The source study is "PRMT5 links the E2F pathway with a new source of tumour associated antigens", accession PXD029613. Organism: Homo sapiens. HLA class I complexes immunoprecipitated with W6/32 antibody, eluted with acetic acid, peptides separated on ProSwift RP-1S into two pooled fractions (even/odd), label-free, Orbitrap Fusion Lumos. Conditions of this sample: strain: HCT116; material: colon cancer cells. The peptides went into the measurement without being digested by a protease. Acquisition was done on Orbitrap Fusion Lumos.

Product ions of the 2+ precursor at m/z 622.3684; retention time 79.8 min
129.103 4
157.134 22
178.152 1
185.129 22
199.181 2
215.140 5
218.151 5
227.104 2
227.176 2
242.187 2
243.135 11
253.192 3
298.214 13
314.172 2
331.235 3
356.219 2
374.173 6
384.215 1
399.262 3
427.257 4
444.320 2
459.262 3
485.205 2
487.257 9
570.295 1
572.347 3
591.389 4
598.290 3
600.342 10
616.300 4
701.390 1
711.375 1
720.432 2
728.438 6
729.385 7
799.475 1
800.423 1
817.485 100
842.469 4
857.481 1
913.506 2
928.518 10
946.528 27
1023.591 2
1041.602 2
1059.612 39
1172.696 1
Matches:
1) ALLEPEFILKA (very strong, 99%)
Modifications: none; Bond coverage: 9 of 10; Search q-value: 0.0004; Taxon: Homo sapiens; Residues the ladder does not order: K10-A11
Fragment annotation:
a2: 157.134
b2: 185.129
int(LL-CO): 199.181
int(LE-CO): 215.140
y2: 218.151
int(EP): 227.104
int(LL): 227.176
int(LK): 242.187
int(LE): 243.135
b3: 298.214
y3: 331.235
int(LLE): 356.219
int(PEF): 374.173
a4: 399.262
b4: 427.257
y4: 444.320
int(PEFI): 487.257
y5: 591.389
int(PEFIL): 600.342
y6: 720.432
int(PEFILK): 728.438
y7-H2O: 799.475
b7: 800.423
y7: 817.485
b8: 913.506
y8-H2O: 928.518
y8: 946.528
y9-H2O: 1041.602
y9: 1059.612
y10: 1172.696